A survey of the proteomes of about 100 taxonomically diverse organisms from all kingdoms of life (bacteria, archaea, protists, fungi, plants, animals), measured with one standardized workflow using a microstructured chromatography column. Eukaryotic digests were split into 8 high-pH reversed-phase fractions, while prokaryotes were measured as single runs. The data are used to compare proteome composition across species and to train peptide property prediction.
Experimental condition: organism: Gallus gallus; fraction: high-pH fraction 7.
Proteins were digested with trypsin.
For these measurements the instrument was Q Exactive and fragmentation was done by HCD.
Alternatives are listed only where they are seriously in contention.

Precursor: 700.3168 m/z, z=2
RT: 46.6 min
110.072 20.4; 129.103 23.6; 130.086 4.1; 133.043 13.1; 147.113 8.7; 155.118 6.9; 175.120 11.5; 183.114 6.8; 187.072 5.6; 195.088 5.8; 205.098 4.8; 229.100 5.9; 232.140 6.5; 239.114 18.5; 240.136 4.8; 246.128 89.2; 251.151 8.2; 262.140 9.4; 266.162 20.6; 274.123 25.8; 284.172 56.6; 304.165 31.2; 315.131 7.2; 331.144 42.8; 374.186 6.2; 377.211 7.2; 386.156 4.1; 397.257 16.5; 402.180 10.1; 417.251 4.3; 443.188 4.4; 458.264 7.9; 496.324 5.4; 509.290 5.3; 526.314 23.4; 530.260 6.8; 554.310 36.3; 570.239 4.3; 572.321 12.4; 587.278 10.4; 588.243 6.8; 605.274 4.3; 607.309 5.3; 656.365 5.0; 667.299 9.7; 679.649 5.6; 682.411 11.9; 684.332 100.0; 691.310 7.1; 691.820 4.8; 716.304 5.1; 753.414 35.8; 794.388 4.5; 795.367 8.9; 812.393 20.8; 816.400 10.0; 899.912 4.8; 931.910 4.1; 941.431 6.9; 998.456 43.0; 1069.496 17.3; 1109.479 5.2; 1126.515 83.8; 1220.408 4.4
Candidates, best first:
1. C[Carbamidomethyl]LGAGEQPGPEER	confident
Molecular formula: C56H90N18O22S
Error: -0.5 ppm
Explained intensity: 57%
Backbone bonds with an ion: 10 of 12
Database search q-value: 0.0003
Species: Gallus gallus
Neutral mass: 1398.619 Da
Residues the ladder does not order: C1-L2, P10-E11
Peaks accounted for: [(684.33, "y6"), (246.13, "a2"), (1126.52, "y11"), (998.46, "y9"), (331.14, "b3"), (304.17, "y2"), (274.12, "b2"), (812.39, "y7"), (1069.50, "y10"), (133.04, "a1"), (175.12, "y1"), (587.28, "y5"), (402.18, "b4"), (667.30, "y6-NH3"), (795.37, "y7-NH3"), (315.13, "int GEQ"), (691.31, "precursor-H2O^2+"), (941.43, "y8"), (588.24, "b6"), (530.26, "y4"), (374.19, "a4"), (187.07, "int GE"), (1109.48, "y11-NH3"), (716.30, "b7"), (794.39, "y7-H2O"), (570.24, "b6-H2O")]